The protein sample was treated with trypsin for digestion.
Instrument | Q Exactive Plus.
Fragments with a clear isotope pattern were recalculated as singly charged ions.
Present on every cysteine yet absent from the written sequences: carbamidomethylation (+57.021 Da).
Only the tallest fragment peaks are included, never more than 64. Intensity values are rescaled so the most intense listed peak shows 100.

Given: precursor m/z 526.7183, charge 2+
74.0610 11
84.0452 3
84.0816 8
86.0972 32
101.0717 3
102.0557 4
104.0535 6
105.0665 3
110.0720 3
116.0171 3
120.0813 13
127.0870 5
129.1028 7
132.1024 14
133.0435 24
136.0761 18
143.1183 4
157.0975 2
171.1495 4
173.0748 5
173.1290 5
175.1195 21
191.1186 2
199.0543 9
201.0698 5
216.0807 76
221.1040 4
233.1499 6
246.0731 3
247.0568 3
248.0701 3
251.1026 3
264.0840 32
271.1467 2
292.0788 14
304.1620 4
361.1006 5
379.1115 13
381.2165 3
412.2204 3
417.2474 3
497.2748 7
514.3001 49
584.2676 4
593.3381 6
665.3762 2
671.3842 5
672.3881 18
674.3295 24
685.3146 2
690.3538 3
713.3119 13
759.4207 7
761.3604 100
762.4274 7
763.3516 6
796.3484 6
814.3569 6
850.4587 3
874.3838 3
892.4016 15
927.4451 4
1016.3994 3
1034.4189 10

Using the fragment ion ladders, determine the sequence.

The neutral mass calculated from the precursor m/z 526.7183 and charge 2+ is 1051.422 Da.

The y-ion series, read from the C-terminus, with a start of 19.018 (water plus a proton):
y1 175.1195: +156.1017 = R
y2 304.1620: +129.0425 = E
y3 417.2474: +113.0854 = L/I
y4 514.3001: +97.0527 = P
y5 674.3295: +160.0294 = C(+57.02)
y6 761.3604: +87.0309 = S
y7 892.4016: +131.0412 = M
Difference between MH+ and the last y ion: 160.03 = C(+57.02)

From the N-terminus, the b series, with one proton (1.007) as its origin:
b2 292.0788: +291.0715 = a gap (could be C(+57.02) + M, in either order)
b3 379.1115: +87.0327 = S

It matches CMSCPLER, which is 1051.425 Da by calculation. The ladders do not distinguish L from I.

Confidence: 99%
Ion assignments: 761.3604 = y6, 514.3001 = y4, 86.0972 = immonium L/I, 264.0840 = a2, 133.0435 = a1, 674.3295 = y5, 175.1195 = y1, 892.4016 = y7, 292.0788 = b2, 379.1115 = b3, 497.2748 = y4-NH3, 104.0535 = immonium M, 361.1006 = b3-H2O, 304.1620 = y2, 102.0557 = immonium E, 874.3838 = y7-H2O, 417.2474 = y3, 84.0452 = immonium E-H2O, 248.0701 = int(SC)